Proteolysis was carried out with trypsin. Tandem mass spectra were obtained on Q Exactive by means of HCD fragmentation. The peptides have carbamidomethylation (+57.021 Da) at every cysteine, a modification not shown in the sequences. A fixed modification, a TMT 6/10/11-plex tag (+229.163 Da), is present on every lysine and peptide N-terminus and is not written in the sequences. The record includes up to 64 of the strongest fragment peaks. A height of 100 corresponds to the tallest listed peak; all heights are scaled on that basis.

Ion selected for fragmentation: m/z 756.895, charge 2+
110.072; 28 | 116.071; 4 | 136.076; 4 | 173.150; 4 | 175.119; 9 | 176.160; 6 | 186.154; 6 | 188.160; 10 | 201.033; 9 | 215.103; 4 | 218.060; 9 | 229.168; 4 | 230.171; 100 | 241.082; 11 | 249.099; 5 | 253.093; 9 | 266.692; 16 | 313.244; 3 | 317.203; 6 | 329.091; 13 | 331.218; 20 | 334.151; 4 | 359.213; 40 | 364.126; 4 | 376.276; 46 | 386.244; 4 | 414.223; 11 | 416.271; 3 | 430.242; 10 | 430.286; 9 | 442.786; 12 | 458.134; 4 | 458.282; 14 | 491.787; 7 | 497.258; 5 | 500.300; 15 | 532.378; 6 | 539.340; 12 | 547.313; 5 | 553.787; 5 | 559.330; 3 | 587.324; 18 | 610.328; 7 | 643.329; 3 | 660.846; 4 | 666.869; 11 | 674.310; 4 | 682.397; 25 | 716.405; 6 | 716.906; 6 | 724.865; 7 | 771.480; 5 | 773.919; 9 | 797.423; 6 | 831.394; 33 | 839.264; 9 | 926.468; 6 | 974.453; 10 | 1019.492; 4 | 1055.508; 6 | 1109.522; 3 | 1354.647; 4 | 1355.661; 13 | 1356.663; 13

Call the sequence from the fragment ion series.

A precursor at m/z 756.895 with charge 2+ means a neutral mass of 1511.775 Da.

Take water plus a proton (19.018) as the start and read the y series from the C-terminus:
y1 376.276: +357.258 = K(+229.16)
y2 539.340: +163.064 = Y
y3 682.397: +143.057 = E(+14.02)
y4 797.423: +115.026 = D
y5 926.468: +129.045 = E
y6 1055.508: +129.040 = E
Intact peptide (MH+) less the final y ion: 457.27 = possibly D + L/I, or E + V, or M + P, after taking off the terminal +229.16 (order not shown)

b ladder from the N-terminus, baseline proton = 1.007:
b1 359.213: +358.206 = E with the terminal +229.16
b2 458.282: +99.069 = V
b3 587.324: +129.042 = E
b5 831.394: +244.070 = possibly D + E, or M(+15.99) + P (order not shown)
b6 974.453: +143.059 = E(+14.02)
Delta mass, final b ion to full peptide (MH+ minus water): 520.32 = possibly K(+229.16) + Y (order not shown)

The match is the peptide EVEEDE(me)YK. Its calculated mass is 1511.776 Da.

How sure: fairly confident
Assigned peaks:
m/z 136.076: imm. Y
m/z 230.171: tag ion
m/z 331.218: a1+
m/z 359.213: b1+
m/z 376.276: y1+
m/z 430.286: a2+
m/z 458.282: b2+
m/z 539.340: y2+
m/z 559.330: a3+
m/z 587.324: b3+
m/z 682.397: y3+
m/z 797.423: y4+
m/z 831.394: b5+
m/z 926.468: y5+
m/z 974.453: b6+
m/z 1055.508: y6+